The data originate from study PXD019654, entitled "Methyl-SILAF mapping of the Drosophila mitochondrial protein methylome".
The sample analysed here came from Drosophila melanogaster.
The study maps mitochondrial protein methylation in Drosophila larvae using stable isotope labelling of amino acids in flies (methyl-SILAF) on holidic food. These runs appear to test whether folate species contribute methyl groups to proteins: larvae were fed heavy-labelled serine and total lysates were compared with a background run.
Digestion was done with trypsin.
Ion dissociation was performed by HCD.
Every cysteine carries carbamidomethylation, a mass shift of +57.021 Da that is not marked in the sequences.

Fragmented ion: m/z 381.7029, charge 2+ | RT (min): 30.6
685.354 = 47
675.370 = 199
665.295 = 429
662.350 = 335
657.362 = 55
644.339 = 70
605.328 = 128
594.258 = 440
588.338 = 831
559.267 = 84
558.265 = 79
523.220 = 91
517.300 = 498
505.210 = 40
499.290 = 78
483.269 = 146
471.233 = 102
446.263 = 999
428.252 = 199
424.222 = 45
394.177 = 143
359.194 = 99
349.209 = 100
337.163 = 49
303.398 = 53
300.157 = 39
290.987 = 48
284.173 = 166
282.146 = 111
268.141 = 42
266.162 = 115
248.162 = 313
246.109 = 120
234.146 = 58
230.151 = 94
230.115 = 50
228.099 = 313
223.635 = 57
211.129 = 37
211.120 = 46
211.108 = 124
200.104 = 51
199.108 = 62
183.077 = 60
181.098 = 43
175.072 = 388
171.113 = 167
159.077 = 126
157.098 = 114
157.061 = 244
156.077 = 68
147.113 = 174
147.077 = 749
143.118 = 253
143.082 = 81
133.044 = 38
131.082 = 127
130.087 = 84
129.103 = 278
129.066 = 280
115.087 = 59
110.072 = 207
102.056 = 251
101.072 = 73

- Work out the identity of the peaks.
  internal AA-CO: 115.087
y1-H2O: 129.103
y1-NH3: 130.087
internal SA-CO: 131.082
internal AA: 143.082
a2: 147.077
y1: 147.113
b2-H2O: 157.061
internal SA: 159.077
internal PT-CO: 171.113
b2: 175.072
internal PT-H2O: 181.098
internal PT: 199.108
y4++: 223.635
b3-H2O: 228.099
internal SAA: 230.115
y2-H2O: 230.151
b3: 246.109
y2: 248.162
internal PTT-H2O: 282.146
internal PTT: 300.157
y3: 349.209
y4-H2O: 428.252
y4: 446.263
y5-H2O: 499.290
y5: 517.300
y6: 588.338
y7-H2O: 657.362
y7: 675.370

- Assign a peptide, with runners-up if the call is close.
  {"SSAAPTTK": "very strong"}

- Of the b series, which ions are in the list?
  b2 and b3.